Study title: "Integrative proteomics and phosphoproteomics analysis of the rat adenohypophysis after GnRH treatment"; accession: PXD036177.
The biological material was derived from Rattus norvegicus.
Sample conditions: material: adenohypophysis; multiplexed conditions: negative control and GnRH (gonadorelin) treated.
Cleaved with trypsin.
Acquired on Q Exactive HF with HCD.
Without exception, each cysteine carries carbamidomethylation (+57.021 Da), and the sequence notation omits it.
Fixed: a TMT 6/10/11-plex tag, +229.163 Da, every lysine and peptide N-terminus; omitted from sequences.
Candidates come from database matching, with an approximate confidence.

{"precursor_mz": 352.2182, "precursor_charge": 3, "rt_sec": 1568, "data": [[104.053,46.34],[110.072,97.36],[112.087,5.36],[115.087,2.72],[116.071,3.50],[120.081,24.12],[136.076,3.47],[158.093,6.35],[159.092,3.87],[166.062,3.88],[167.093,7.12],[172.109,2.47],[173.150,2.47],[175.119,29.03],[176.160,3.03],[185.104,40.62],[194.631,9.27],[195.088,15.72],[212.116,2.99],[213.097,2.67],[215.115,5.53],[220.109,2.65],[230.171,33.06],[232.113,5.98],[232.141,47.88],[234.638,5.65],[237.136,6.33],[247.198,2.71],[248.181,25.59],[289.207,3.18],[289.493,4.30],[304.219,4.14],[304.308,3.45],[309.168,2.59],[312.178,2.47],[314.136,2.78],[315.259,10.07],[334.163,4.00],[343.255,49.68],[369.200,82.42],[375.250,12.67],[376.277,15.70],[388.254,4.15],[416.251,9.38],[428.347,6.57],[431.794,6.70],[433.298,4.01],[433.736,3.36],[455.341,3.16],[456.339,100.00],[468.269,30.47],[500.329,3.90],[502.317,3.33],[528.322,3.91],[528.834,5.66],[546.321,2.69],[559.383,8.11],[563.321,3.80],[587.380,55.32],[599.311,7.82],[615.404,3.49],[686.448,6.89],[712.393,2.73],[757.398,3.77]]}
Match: LLMVHGR
Estimated probability: 0.99
PTMs: only the fixed ones
Molecular formula: C44[13C]4H84N13[15N]O10S
Precursor error: +0.7 ppm
Bond coverage: 6 of 6
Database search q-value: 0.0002
Precursor neutral mass: 1053.633 Da
Order taken from the database: none
Fragment annotation:
immonium M: 104.05
immonium H: 110.07
immonium R-17: 112.09
y1-17: 158.09
int HG-28: 167.09
y1: 175.12
y3^2: 185.10
int HG: 195.09
y2-17: 215.12
cleaved tag: 230.17
y2: 232.14
y4^2: 234.64
int VH: 237.14
a1: 315.26
b1: 343.26
y3: 369.20
a2: 428.35
b2: 456.34
y4: 468.27
a3: 559.38
b3: 587.38
y5: 599.31
b4: 686.45
y6: 712.39